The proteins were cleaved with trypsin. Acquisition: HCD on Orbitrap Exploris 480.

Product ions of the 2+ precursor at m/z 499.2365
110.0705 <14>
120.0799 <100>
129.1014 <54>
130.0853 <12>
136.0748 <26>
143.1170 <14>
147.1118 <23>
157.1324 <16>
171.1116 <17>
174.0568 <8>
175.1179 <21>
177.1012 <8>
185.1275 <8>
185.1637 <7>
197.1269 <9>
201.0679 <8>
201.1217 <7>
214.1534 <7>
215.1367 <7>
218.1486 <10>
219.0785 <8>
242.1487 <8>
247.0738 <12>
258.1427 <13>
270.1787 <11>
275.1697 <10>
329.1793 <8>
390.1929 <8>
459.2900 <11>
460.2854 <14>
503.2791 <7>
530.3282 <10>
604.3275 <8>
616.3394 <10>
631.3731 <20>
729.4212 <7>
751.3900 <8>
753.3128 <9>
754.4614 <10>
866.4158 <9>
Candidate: MDFTLDQK (prob. 0.99)
Elemental formula: C43H68N10O15S | Calculated mass: 996.4586 Da | Matched intensity: 47% | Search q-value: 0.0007 | Observed mass: 996.458 Da
Assignments:
- imm F, 120.08
- y1-H2O, 129.10
- y1-NH3, 130.09
- y1, 147.11
- a2, 219.08
- b2, 247.07
- y2-NH3, 258.14
- y2, 275.17
- y3, 390.19
- y4, 503.28
- y5, 604.33
- y6, 751.39
- y7, 866.42